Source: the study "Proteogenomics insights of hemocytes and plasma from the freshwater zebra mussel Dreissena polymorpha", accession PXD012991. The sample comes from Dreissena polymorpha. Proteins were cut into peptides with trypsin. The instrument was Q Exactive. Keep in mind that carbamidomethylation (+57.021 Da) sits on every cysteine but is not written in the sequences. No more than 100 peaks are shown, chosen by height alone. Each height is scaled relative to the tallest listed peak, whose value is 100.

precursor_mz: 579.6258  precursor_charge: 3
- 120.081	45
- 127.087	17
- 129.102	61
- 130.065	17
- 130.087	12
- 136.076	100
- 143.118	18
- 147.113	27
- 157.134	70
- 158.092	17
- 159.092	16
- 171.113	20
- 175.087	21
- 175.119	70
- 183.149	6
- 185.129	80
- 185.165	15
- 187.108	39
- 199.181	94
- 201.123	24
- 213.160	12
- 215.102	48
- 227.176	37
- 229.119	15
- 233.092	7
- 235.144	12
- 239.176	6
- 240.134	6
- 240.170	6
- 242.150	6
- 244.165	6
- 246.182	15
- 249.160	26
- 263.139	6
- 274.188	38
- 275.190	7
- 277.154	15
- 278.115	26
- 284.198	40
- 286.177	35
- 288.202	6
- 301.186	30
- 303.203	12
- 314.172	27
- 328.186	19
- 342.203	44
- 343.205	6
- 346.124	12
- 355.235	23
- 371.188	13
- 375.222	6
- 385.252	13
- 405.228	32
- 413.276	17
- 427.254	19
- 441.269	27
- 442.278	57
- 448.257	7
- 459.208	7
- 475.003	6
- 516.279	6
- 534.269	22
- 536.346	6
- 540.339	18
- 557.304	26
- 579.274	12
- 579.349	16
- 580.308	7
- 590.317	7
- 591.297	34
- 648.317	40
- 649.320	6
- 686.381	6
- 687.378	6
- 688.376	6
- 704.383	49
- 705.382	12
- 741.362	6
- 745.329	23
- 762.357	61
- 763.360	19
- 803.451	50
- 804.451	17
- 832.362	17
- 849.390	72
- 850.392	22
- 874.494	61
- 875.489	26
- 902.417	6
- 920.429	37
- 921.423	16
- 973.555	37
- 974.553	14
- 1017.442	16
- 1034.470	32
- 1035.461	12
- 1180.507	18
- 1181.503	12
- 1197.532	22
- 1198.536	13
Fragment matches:
175.119 → y(1) +R
274.188 → y(2) +V
405.228 → y(3) +M
534.269 → y(4) +E
648.317 → y(5) +N
762.357 → y(6) +N
849.390 → y(7) +S
920.429 → y(8) +A
1034.470 → y(9) +N
1197.532 → y(10) +Y
227.176 → b(2) +II
342.203 → b(3) +D
441.269 → b(4) +V
540.339 → b(5) +V
158.092 → y(1)-NH3
745.329 → y(6)-NH3
832.362 → y(7)-NH3
902.417 → y(8)-H2O
1017.442 → y(9)-NH3
1180.507 → y(10)-NH3
199.181 → a(2)
413.276 → a(4)
314.172 → DVV internal
328.186 → IDV internal
427.254 → IDVV internal
136.076 → imm. Y
275.190 → y(2) iso1
343.205 → b(3) iso1
649.320 → y(5) iso1
763.360 → y(6) iso1
850.392 → y(7) iso1
1181.503 → y(10)-NH3 iso1
1198.536 → y(10) iso1
Plausible peptides:
#1 IIDVVYNASNNEMVR [99%]
Modified residues: none
Chemical formula: C74H121N21O25S
Bond coverage: 13 of 14
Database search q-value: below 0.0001
Neutral mass: 1735.856 Da